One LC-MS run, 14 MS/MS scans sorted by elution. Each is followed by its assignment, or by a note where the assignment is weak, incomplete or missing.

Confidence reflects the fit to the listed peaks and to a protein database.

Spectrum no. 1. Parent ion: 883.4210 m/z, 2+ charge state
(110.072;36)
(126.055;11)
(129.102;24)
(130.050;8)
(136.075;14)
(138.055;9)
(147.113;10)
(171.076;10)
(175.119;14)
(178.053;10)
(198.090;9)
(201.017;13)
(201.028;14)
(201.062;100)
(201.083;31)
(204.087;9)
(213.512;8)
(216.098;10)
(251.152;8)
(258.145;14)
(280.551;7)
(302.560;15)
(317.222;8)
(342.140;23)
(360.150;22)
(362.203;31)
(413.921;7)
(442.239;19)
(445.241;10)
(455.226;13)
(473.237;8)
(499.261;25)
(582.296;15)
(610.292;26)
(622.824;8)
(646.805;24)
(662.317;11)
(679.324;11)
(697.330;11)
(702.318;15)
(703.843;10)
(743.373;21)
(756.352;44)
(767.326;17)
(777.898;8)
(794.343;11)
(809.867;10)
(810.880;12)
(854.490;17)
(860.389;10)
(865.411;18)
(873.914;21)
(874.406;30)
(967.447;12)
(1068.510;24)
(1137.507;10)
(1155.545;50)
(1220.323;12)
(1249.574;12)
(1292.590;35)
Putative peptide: GSSGAIHSTGFTYHSQK isolated at M+1 - near certain
Bond coverage: 10 of 16
Protein's organism: Tenebrio molitor
Order taken from the database: G1-S2, S3-A5, G10-T12, S15-Q16
Interpreted peaks: 110.072 Imm-H; 129.102 y1-H2O; 136.075 Imm-Y; 147.113 y1; 216.098 SQ internal; 258.145 y2-NH3; 342.140 b5-H2O; 360.150 b5; 362.203 y3; 445.241 a6; 455.226 b6-H2O; 473.237 b6; 499.261 y4; 582.296 a7; 610.292 b7; 646.805 y11²⁺; 662.317 y5; 679.324 b8-H2O; 697.330 b8; 702.318 b14²⁺; 809.867 b16²⁺; 810.880 y15²⁺; 873.914 parent-H2O²⁺; 874.406 parent-NH3²⁺; 967.447 y8; 1068.510 y9; 1155.545 y10; 1292.590 y11

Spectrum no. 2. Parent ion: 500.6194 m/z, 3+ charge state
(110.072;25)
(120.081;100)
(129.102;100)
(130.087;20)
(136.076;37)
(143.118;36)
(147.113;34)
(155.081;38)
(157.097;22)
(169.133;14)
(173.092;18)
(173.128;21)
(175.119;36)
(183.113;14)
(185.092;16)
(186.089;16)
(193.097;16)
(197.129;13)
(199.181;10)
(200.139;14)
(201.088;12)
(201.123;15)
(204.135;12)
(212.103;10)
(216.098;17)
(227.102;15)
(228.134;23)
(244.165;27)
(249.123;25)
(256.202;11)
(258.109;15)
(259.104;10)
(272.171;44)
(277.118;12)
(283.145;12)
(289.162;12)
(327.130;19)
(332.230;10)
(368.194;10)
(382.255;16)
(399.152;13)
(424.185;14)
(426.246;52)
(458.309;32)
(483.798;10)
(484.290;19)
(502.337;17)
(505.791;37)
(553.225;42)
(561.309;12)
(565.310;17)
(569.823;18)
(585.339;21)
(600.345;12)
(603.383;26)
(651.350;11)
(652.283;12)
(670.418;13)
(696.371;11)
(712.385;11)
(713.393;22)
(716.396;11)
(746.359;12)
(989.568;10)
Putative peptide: SPVQVTGEVTGLK(+57.02)K - toss-up
Interpreted peaks: 129.102 y1-H2O; 130.087 y1-NH3; 147.113 y1; 157.097 a2; 185.092 b2; 332.230 y2; 502.337 y4; 600.345 y11-NH3²⁺; 603.383 y5; 651.350 b7-H2O; 989.568 y9

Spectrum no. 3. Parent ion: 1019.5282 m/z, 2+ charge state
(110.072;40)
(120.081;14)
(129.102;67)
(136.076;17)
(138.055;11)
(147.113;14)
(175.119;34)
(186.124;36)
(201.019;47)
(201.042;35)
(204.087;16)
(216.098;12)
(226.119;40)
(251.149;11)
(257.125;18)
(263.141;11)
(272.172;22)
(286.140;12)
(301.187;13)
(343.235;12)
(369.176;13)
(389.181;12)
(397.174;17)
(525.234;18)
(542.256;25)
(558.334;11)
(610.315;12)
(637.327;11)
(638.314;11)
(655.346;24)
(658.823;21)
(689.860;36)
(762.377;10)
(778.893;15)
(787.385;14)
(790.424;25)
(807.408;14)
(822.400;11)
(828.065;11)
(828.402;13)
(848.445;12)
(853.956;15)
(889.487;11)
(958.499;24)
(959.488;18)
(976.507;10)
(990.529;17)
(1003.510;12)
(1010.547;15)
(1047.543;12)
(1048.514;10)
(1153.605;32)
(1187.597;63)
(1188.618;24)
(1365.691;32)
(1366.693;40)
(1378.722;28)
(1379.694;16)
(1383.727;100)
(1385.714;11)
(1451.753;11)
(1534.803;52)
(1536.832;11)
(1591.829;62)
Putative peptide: N(+0.98)GIQQIPVPNQSQSVGATAK - likely
Interpreted peaks: 129.102 y1-H2O; 147.113 y1; 286.140 b3; 301.187 y3-H2O; 397.174 b4-NH3; 525.234 b5-NH3; 542.256 b5; 637.327 b6-H2O; 638.314 b6-NH3; 655.346 b6; 848.445 y9; 958.499 y10-H2O; 959.488 y10-NH3; 976.507 y10; 1187.597 y12; 1365.691 y14-H2O; 1366.693 y14-NH3; 1383.727 y14; 1591.829 b15

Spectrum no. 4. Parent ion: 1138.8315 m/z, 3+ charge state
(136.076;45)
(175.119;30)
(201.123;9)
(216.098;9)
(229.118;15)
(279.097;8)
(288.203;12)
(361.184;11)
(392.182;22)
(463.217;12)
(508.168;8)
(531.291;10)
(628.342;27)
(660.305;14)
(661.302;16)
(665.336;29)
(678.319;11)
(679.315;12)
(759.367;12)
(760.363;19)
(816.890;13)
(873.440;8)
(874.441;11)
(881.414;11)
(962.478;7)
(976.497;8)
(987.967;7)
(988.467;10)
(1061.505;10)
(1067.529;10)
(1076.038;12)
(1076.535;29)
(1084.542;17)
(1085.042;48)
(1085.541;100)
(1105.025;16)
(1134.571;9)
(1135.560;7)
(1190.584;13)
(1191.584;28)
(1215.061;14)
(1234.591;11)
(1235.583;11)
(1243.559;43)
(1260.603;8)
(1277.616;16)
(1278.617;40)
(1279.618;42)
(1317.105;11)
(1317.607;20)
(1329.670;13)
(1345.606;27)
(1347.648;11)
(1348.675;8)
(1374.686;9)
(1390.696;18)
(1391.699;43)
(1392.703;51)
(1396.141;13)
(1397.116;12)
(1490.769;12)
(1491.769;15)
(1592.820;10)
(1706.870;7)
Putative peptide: YDNDNTGFGGYSFNVETSDGFRHEQTGELR isolated at M+2 - near certain
Bond coverage: 14 of 29
Protein's organism: Tenebrio molitor
Order taken from the database: Y1-D2, N3-D4, F8-G9, G10-Y11, N14-V15, T17-D19, G20-E28
Interpreted peaks: 136.076 Imm-Y; 175.119 y1; 279.097 b2; 288.203 y2; 508.168 b4; 665.336 y11²⁺; 816.890 y14²⁺; 881.414 y15²⁺; 987.967 y17²⁺; 988.467 y17²⁺+i; 1061.505 y18²⁺; 1105.025 y19²⁺; 1215.061 y21²⁺; 1317.105 y23²⁺; 1317.607 y23²⁺+i; 1329.670 y11; 1345.606 y24²⁺; 1396.141 y25²⁺

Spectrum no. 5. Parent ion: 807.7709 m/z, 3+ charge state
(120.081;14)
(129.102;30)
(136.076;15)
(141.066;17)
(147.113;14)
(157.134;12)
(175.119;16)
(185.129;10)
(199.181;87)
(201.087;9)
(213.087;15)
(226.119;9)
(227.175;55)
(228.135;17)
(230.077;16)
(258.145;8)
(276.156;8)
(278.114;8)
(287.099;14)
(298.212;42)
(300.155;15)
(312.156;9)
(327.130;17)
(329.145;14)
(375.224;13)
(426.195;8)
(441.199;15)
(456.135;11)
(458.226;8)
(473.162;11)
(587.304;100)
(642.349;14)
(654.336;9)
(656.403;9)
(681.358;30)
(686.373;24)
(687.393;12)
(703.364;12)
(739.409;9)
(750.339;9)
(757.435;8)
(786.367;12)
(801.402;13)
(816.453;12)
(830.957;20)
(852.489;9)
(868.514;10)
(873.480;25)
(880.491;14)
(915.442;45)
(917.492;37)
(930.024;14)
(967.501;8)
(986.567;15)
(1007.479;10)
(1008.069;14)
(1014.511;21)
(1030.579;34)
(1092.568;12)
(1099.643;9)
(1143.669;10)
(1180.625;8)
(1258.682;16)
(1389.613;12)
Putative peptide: LIAIDVKDPIAEQVNDVPDVEK isolated at M+1 - near certain
Bond coverage: 11 of 21
Protein's organism: Tenebrio molitor
Order taken from the database: I4-D8, P9-Q13, P18-D19
Interpreted peaks: 129.102 y1-H2O; 147.113 y1; 157.134 IA-CO internal; 185.129 IA internal; 199.181 a2; 201.087 AE internal; 213.087 DP internal; 227.175 b2; 228.135 QV internal; 230.077 ND internal; 258.145 y2-H2O; 276.156 y2; 298.212 b3; 300.155 AID internal; 312.156 DVP internal; 329.145 AEQ internal; 375.224 y3; 426.195 NDVP internal; 441.199 PDVE internal; 458.226 y8²⁺; 587.304 y5; 686.373 y6; 801.402 y7; 868.514 b8; 915.442 y8; 1014.511 y9

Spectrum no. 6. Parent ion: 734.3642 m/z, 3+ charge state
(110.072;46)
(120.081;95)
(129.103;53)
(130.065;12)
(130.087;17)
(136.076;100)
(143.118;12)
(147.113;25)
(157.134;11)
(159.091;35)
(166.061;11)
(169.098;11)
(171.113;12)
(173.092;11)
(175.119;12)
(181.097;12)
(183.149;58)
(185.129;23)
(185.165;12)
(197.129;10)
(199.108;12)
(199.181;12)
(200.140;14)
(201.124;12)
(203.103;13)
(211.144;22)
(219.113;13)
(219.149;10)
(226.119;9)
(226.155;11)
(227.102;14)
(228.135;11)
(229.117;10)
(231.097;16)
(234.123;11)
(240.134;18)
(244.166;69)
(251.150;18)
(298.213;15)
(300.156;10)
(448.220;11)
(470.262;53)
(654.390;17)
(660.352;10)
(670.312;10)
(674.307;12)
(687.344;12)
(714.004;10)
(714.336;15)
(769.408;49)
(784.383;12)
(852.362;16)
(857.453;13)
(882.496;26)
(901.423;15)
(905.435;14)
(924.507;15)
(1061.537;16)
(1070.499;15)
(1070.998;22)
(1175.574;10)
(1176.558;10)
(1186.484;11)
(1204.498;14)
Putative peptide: EAAEAHFNYGNLIDALPEPK isolated at M+2 - very likely
Bond coverage: 7 of 19
Protein's organism: Tenebrio molitor
Order taken from the database: E1-N11, A15-L16, P17-E18
Interpreted peaks: 110.072 Imm-H; 120.081 Imm-F; 129.103 y1-H2O; 130.087 y1-NH3; 136.076 Imm-Y; 147.113 y1; 157.134 AL-CO internal; 173.092 a2; 183.149 LP-CO internal; 185.129 AL internal; 199.108 PE-CO internal; 200.140 NL-CO internal; 201.124 ID-CO internal; 211.144 LP internal; 226.155 y2-H2O; 227.102 PE internal; 228.135 NL internal; 229.117 ID internal; 244.166 y2; 300.156 IDA internal; 448.220 YGNL internal; 470.262 y4; 654.390 y6; 769.408 y7; 852.362 b8-H2O; 882.496 y8; 905.435 b17-NH3²⁺; 1186.484 b11-H2O; 1204.498 b11

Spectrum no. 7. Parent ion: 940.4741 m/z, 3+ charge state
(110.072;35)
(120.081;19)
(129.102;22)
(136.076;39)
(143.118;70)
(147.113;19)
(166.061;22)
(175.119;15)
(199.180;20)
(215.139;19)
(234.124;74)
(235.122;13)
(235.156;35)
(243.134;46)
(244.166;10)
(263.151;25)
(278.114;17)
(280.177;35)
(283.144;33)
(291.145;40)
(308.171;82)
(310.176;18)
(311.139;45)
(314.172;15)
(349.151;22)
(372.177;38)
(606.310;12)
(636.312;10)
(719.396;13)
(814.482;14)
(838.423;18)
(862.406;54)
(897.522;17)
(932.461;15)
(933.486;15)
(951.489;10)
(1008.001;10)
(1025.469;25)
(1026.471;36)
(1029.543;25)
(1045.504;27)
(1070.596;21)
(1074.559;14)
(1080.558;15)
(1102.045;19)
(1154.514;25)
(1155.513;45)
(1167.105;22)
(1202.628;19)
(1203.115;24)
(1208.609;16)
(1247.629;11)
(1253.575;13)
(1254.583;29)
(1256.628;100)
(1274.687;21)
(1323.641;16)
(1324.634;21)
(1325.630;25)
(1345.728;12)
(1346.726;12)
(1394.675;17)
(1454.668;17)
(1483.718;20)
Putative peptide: LH(+57.02)PSALEHFETSLRDPAFYQLYK - long shot; or (+57.02)-LHPSALEHFETSLRDPAFYQLYK - long shot
Interpreted peaks (top candidate): 110.072 Imm-H; 120.081 Imm-F; 129.102 y1-H2O; 136.076 Imm-Y; 147.113 y1; 280.177 a2; 308.171 b2; 310.176 y2; 314.172 ALE internal; 838.423 b14²⁺; 1008.001 y16²⁺; 1029.543 y8; 1247.629 y21-H2O²⁺; 1256.628 y21²⁺

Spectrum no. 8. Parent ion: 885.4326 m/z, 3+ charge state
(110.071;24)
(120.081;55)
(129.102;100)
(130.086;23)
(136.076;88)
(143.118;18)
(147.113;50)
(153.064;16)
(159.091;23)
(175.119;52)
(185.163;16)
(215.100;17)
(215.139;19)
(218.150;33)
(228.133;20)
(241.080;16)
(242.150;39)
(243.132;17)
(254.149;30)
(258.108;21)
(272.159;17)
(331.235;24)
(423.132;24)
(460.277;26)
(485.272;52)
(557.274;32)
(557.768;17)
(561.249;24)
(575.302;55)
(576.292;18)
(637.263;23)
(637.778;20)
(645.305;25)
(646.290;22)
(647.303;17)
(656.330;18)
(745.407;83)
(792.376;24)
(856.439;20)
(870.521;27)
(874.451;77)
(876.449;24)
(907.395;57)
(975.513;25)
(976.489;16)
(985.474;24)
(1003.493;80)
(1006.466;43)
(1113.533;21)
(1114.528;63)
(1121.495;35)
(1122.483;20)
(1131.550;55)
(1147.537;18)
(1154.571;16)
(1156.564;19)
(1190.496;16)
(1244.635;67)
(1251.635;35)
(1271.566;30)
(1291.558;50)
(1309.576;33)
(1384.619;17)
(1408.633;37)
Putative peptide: KADAVC(+57.02)FDVDSTVIQEEGIDELAK isolated at M+2 - near certain
Bond coverage: 17 of 23
Protein's organism: Tenebrio molitor
Order taken from the database: K1-V5, S11-T12, G18-I19
Interpreted peaks: 120.081 Imm-F; 129.102 y1-H2O; 130.086 y1-NH3; 147.113 y1; 215.100 DV internal; 215.139 EL-CO internal; 218.150 y2; 242.150 IQ internal; 243.132 EL internal; 258.108 QE internal; 331.235 y3; 423.132 C(+57.02)FD internal; 460.277 y4; 485.272 b5; 557.274 y10-H2O²⁺; 557.768 y10-NH3²⁺; 561.249 b10²⁺; 575.302 y5; 645.305 b6; 646.290 b12-H2O²⁺; 745.407 y7; 792.376 b7; 856.439 y8-H2O; 874.451 y8; 907.395 b8; 985.474 y9-H2O; 1003.493 y9; 1006.466 b9; 1113.533 y10-H2O; 1114.528 y10-NH3; 1121.495 b10; 1131.550 y10; 1244.635 y11; 1291.558 b12-H2O; 1309.576 b12; 1408.633 b13

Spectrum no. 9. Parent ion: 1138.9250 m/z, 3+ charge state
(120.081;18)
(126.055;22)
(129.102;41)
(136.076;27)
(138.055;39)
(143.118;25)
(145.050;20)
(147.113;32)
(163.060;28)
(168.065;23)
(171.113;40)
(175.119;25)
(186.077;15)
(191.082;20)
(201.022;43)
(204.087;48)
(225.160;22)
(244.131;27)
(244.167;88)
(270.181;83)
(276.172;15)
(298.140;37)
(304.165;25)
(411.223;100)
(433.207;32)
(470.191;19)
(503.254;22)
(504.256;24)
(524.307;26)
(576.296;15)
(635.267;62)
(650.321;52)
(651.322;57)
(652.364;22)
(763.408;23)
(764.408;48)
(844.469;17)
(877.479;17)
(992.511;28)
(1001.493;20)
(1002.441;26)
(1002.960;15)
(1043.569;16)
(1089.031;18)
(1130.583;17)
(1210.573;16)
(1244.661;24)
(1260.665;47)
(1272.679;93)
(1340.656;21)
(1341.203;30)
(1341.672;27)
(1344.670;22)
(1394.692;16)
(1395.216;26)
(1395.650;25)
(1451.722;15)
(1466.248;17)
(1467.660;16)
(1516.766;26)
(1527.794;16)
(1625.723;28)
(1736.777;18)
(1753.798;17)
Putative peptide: GIVLTSYC(+57.02)PLGSPERPWQKPGDLYILNDPK isolated at M+1 - toss-up
Interpreted peaks: 129.102 y1-H2O; 136.076 Imm-Y; 143.118 a2; 147.113 y1; 171.113 b2; 244.167 y2; 270.181 b3; 1244.661 y11; 1260.665 y22²⁺

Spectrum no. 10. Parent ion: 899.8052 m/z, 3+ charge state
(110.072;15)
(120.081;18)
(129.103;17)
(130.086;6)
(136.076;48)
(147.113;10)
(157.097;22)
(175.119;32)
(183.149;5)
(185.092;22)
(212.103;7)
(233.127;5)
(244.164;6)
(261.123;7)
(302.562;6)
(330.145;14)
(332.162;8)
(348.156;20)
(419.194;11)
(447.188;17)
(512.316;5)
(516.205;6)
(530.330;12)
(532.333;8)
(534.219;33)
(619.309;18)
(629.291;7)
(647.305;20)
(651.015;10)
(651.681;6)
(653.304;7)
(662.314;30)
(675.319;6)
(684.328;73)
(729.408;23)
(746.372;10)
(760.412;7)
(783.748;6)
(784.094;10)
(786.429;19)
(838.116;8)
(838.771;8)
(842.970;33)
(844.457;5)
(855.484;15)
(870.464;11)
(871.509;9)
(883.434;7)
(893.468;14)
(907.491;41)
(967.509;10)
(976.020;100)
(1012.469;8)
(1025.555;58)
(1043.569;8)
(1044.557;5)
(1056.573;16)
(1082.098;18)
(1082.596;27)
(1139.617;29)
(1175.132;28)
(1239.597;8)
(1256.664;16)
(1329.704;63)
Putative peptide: SPYADIVHELNPNFQVPSRPFLR isolated at M+1 - near certain
Bond coverage: 12 of 22
Protein's organism: Tenebrio molitor
Order taken from the database: P12-L22
Interpreted peaks: 110.072 Imm-H; 120.081 Imm-F; 136.076 Imm-Y; 157.097 a2; 175.119 y1; 185.092 b2; 212.103 NP internal; 233.127 PY-CO internal; 261.123 PY internal; 330.145 b3-H2O; 332.162 PYA internal; 348.156 b3; 419.194 b4; 447.188 PYAD internal; 516.205 b5-H2O; 534.219 b5; 619.309 a6; 629.291 b6-H2O; 647.305 b6; 729.408 y12²⁺; 746.372 b7; 786.429 y13²⁺; 842.970 y14²⁺; 855.484 y7-NH3; 870.464 y22³⁺; 883.434 b8; 893.468 parent-H2O³⁺; 907.491 y15²⁺; 967.509 y16-NH3²⁺; 976.020 y16²⁺; 1012.469 b9; 1025.555 y17²⁺; 1082.098 y18²⁺; 1082.596 y18²⁺+i; 1139.617 y19²⁺; 1175.132 y20²⁺; 1239.597 b11; 1256.664 y21²⁺

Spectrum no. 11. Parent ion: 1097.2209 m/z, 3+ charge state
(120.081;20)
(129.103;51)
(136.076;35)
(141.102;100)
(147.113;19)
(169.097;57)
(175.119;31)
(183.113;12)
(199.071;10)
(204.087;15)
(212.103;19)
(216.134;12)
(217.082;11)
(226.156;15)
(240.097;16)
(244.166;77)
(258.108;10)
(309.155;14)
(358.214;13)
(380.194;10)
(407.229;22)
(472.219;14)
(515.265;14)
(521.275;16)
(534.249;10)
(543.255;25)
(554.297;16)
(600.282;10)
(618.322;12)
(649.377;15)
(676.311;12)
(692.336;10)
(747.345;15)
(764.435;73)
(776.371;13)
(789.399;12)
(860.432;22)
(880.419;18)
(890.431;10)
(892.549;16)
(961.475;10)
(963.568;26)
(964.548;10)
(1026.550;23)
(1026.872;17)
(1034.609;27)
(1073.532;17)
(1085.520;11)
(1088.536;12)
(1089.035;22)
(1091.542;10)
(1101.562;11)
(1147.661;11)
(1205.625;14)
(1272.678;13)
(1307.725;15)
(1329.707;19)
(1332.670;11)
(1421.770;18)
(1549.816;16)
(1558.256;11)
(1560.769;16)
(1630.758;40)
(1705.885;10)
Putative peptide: APPNYGFITYETQTGVQNC(+57.02)LAAKPIFYPK isolated at M+1 - near certain
Bond coverage: 17 of 28
Protein's organism: Tenebrio molitor
Order taken from the database: A1-P2, P3-N4, Y10-V16, C19-L20, A22-K23, P24-I25
Interpreted peaks: 120.081 Imm-F; 129.103 y1-H2O; 136.076 Imm-Y; 141.102 a2; 147.113 y1; 169.097 b2; 212.103 PN internal; 226.156 y2-H2O; 244.166 y2; 309.155 PPN internal; 358.214 PIF internal; 380.194 b4; 407.229 y3; 472.219 PPNY internal; 515.265 a5; 521.275 PIFY internal; 543.255 b5; 554.297 y4; 600.282 b6; 676.311 PPNYGF internal; 692.336 PNYGFI internal; 747.345 b7; 764.435 y6; 860.432 b8; 961.475 b9; 963.568 y8; 1034.609 y9; 1307.725 y11; 1421.770 y12; 1549.816 y13; 1560.769 y27²⁺

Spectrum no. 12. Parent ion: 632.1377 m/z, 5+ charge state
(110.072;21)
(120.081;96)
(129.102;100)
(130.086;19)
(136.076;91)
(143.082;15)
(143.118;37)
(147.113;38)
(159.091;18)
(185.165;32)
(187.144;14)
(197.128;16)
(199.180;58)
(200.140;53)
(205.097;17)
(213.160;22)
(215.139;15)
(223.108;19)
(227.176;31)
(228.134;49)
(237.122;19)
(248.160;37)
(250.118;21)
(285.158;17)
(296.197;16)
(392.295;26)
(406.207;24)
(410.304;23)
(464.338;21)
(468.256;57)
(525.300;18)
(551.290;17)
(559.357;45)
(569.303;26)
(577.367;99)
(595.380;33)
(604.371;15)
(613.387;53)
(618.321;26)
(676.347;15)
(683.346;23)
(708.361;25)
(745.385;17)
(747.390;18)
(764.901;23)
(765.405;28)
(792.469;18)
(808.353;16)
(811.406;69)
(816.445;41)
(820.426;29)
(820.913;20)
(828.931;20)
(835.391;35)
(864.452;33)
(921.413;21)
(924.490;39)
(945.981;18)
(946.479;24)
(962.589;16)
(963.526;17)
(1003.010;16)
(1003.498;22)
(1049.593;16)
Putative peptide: RDPVTNQLILNYAQIDLSHFPDLKDTK isolated at M+2 - very likely
Bond coverage: 15 of 26
Protein's organism: Tenebrio molitor
Order taken from the database: R1-V4, D16-F20, P21-D22, L23-D25
Interpreted peaks: 110.072 Imm-H; 120.081 Imm-F; 129.102 y1-H2O; 130.086 y1-NH3; 136.076 Imm-Y; 147.113 y1; 197.128 PV internal; 199.180 LI-CO internal; 200.140 LN-CO internal; 227.176 LI internal; 228.134 LN internal; 248.160 y2; 285.158 b5²⁺; 406.207 b7²⁺; 468.256 b4; 551.290 b5-H2O; 569.303 b5; 604.371 y5; 683.346 b6; 708.361 y12²⁺; 764.901 y13²⁺; 765.405 y13²⁺+i; 811.406 b7; 816.445 y7; 820.426 y14-NH3²⁺; 828.931 y14²⁺; 864.452 y15²⁺; 924.490 b8; 945.981 y16²⁺; 946.479 y8-NH3; 1003.010 y17²⁺

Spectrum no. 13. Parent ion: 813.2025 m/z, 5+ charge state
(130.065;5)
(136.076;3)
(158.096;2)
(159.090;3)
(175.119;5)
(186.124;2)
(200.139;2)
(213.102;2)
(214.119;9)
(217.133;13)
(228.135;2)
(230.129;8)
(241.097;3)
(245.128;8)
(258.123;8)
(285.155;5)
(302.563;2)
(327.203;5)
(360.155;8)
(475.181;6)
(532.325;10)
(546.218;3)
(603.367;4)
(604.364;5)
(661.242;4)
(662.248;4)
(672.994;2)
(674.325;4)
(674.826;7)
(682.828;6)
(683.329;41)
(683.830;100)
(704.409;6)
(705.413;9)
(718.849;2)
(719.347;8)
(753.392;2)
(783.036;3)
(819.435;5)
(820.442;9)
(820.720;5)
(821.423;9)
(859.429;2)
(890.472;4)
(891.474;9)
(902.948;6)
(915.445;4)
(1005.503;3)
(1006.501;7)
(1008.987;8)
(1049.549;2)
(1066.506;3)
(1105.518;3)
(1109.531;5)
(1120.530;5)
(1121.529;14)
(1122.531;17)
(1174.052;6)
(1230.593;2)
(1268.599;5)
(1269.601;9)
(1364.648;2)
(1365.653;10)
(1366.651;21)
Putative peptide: VNLYSEDGINVLGNLIESNPDSPDRHYYGALHVYAR isolated at M+1 - very likely
Bond coverage: 13 of 35
Protein's organism: Tenebrio molitor
Order taken from the database: V1-N2, Y4-N10, V11-L12, G13-L15, S18-N19, P20-D21, P23-D24, R25-Y27, Y28-A35
Interpreted peaks: 136.076 Imm-Y; 175.119 y1; 186.124 a2; 214.119 b2; 327.203 b3; 672.994 y17³⁺; 753.392 y12²⁺; 783.036 y20³⁺; 820.720 y21³⁺; 859.429 y14²⁺; 902.948 y15²⁺; 915.445 y24³⁺; 1008.987 y17²⁺; 1049.549 y9; 1105.518 b10; 1109.531 y19²⁺; 1174.052 y20²⁺; 1230.593 y21²⁺

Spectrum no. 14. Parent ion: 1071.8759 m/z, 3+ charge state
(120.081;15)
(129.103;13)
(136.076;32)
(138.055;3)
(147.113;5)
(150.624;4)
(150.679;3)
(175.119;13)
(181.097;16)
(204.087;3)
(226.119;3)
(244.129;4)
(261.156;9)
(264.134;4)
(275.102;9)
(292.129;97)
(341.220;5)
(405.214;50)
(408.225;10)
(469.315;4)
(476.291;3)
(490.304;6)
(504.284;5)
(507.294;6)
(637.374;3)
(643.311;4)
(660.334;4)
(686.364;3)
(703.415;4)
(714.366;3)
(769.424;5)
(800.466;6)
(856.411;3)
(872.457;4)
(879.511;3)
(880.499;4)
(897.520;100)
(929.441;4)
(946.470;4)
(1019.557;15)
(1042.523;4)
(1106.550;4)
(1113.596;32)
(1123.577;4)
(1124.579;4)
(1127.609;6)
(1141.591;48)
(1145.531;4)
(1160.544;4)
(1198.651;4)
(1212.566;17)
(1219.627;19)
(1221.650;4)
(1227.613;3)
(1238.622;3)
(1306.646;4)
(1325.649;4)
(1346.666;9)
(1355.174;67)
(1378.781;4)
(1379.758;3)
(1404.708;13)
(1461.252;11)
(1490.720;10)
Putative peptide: YQIVPSALEQYETSLRDPAFYQFYKR isolated at M+1 - very likely
Bond coverage: 9 of 25
Order taken from the database: Y1-Q2, S6-A7, L8-E9, Y11-D17, P18-K25
Interpreted peaks: 120.081 Imm-F; 136.076 Imm-Y; 175.119 y1; 264.134 a2; 275.102 b2-NH3; 292.129 b2; 341.220 QIV internal; 405.214 b3; 476.291 a4; 504.284 b4; 1042.523 y16²⁺; 1106.550 y17²⁺; 1219.627 y9; 1227.613 y19²⁺; 1306.646 y21²⁺; 1346.666 y22-NH3²⁺; 1355.174 y22²⁺; 1404.708 y23²⁺; 1461.252 y24²⁺

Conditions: Taxon: Tenebrio molitor. Gonad proteins digested to peptides; EASY-nLC 1200 with C18 trap and 15 cm analytical column, 120-min gradient, Q Exactive HF, data-dependent acquisition. The sample: material: ovary; time: 1 days post-eclosion. The protease used was trypsin. Run on Q Exactive HF, fragmented with HCD.